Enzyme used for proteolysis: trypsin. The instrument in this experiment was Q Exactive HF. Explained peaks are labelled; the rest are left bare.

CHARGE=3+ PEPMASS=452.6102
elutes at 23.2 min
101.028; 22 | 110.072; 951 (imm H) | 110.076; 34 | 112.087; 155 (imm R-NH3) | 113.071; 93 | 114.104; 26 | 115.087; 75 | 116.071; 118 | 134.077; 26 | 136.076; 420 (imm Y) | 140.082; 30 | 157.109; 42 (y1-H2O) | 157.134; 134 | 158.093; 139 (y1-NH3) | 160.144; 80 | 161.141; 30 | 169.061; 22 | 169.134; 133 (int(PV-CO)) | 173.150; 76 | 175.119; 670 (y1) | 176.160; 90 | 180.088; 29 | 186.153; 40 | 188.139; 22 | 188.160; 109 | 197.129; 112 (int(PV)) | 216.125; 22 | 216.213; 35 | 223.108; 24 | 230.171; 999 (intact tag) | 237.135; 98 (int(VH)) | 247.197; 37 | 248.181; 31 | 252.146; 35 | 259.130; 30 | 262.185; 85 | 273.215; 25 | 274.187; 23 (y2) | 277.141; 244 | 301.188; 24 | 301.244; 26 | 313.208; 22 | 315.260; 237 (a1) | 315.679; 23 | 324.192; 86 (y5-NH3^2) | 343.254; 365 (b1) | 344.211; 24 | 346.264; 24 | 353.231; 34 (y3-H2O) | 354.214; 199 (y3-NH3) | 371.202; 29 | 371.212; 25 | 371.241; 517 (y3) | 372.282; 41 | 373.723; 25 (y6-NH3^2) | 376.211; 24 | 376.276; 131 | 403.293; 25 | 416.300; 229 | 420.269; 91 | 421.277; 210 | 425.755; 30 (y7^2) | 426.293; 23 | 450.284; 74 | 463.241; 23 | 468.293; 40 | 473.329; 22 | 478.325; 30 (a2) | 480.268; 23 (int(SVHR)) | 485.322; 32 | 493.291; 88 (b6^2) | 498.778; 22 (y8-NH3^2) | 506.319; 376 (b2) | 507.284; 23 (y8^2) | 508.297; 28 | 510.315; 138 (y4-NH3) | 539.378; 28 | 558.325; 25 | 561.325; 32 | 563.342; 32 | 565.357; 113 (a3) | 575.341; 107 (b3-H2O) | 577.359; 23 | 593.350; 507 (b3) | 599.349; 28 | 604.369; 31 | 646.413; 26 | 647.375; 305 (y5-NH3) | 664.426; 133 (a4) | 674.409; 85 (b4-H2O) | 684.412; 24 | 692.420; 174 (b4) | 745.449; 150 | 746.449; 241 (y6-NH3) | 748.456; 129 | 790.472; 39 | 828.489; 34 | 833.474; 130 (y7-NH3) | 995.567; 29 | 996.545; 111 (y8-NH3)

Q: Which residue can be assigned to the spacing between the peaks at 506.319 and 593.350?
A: For a gap of 87.031, the match is serine (S), with residue mass 87.032.

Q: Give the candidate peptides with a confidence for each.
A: [TMT6plex]-LYSVHRPVR
Confidence: 99%

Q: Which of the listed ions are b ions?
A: b1, b2, b3, b4 and b6.

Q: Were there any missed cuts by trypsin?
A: Zero missed sites.